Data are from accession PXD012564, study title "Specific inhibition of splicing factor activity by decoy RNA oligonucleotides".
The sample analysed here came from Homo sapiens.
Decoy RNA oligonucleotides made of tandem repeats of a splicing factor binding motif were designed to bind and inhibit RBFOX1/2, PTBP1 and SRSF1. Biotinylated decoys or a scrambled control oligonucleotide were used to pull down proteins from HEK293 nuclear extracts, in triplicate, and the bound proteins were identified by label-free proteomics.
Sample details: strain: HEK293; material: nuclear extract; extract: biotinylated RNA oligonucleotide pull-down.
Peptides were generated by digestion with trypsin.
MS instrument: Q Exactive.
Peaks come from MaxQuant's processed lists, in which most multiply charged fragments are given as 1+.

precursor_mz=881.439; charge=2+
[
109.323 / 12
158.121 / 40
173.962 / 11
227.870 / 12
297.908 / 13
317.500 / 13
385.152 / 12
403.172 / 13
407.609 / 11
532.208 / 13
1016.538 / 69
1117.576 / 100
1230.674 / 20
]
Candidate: EIC(+57.02)ELTGIDQSVLER, probability 90%
Formula: C73H124N20O28S | Matched intensity: 67% | Bonds covered: 4 of 14 | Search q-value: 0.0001 | Protein match: Unconventional myosin-Ib (MYO1B, O43795) | Measured neutral mass: 1760.863 Da | Stretches of unproven order: E1-C3, G7-R15
What each peak is: 1016.538 -> y9, 1117.576 -> y10, 1230.674 -> y11, 403.172 -> b3, 532.208 -> b4, 385.152 -> b3-H2O